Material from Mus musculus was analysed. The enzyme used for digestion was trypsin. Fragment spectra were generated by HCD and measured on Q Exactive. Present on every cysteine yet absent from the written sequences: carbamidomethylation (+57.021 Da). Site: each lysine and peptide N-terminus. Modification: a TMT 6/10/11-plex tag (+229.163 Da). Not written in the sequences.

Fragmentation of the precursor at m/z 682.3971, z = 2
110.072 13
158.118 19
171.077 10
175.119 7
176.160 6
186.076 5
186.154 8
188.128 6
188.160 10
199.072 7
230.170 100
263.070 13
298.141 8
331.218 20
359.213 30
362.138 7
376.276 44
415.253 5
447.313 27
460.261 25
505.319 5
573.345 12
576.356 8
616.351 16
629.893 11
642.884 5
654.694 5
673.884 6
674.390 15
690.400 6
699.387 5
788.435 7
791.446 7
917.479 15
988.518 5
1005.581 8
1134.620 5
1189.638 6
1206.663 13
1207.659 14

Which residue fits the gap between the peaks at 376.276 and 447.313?
Subtraction gives 71.037, which matches the residue mass of alanine (A) (71.037).

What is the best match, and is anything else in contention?
ETLTNEAK, 0.99

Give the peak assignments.
- 376.276: y1
- 447.313: y2
- 576.356: y3
- 690.400: y4
- 791.446: y5
- 1005.581: y7
- 359.213: b1
- 460.261: b2
- 573.345: b3
- 674.390: b4
- 788.435: b5
- 917.479: b6
- 988.518: b7
- 331.218: a1
- 673.884: prec-17^2
- 230.170: cleaved tag

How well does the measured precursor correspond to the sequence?
m/z calculated: 682.3953. Resulting error: +2.6 ppm.